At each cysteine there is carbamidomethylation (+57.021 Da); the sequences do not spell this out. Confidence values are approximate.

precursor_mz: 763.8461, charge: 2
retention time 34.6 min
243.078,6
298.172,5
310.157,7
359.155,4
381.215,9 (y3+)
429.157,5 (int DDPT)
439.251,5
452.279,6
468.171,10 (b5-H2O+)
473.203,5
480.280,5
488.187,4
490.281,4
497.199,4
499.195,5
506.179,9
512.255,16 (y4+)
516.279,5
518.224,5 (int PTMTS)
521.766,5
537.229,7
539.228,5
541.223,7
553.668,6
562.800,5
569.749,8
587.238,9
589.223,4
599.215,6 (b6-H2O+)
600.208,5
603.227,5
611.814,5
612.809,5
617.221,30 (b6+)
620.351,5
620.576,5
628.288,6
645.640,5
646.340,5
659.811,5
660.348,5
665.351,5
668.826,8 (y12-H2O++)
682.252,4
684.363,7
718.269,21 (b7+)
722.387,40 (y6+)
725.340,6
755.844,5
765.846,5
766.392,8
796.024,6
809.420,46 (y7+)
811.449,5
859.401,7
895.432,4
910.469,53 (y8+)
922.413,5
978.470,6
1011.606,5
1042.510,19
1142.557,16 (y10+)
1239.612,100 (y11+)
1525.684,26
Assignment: GDDPTMTSPLMYAK (99%)
Modified residues: none
Elemental formula: C65H103N15O23S2
Theoretical neutral mass: 1525.6793 Da
Mass error: -1.1 ppm
Bonds covered: 7 of 13
Protein match: 2-oxoglutarate dehydrogenase E1 component (sucA, A0A0H3C4B5)
Peptide ends: one end was not made by the enzyme

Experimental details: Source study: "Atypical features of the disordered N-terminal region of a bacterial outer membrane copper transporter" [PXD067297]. The material is from Caulobacter vibrioides NA1000. The sample: strain: NA1000; medium: PYE. Protease: trypsin. Instrument = timsTOF Pro.